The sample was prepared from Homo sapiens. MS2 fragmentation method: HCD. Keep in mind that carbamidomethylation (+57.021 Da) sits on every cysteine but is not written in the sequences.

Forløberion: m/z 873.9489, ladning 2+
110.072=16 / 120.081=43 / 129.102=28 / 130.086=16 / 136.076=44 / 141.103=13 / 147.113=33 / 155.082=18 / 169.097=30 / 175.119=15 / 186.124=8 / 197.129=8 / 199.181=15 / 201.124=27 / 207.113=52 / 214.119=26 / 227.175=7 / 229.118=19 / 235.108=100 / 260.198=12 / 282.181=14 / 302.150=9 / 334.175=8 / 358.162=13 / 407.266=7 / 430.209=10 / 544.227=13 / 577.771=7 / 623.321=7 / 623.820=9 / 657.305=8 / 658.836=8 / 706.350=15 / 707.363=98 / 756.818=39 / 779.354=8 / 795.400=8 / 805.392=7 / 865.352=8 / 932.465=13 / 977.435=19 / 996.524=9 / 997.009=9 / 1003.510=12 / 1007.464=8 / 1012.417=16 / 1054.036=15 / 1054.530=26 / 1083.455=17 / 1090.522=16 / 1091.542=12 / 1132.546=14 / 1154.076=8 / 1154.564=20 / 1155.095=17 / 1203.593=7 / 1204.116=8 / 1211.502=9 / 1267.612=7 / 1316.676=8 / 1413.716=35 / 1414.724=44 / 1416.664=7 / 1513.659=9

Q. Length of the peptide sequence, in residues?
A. 15 residues long.

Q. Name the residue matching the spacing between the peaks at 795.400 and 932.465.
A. It works out to 137.065, which fits histidine (H) (residue mass 137.059).

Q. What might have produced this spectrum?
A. YAVPALEAHCVEFLK
Reliability: very high, 99%
Other possibilities: none

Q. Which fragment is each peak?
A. 110.072 H immonium, 120.081 F immonium, 129.102 y1-H2O, 130.086 y1-NH3, 136.076 Y immonium, 141.103 int. PA-CO, 147.113 y1, 169.097 int. PA, 197.129 int. VP, 201.124 int. VE-CO, 207.113 a2, 229.118 int. VE, 235.108 b2, 260.198 y2, 282.181 int. PAL, 334.175 b3, 407.266 y3, 623.321 y10²⁺, 623.820 y10²⁺ isotope, 658.836 y11²⁺, 707.363 y12²⁺, 795.400 y6, 932.465 y7, 1003.510 y8, 1132.546 y9, 1316.676 y11, 1413.716 y12, 1414.724 y12 isotope

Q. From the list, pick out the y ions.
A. y1, y2, y3, y6, y7, y8, y9, y10, y11 and y12.

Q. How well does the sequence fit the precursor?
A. Error +1.2 ppm vs. calculated m/z 873.9478.

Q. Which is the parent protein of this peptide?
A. BTB/POZ domain-containing protein 2 (BTBD2, Q9BX70), residues 200 to 214.

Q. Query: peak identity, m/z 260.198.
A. mz=260.198; ion=y2; description=the last 2 residues (LK), charge 1+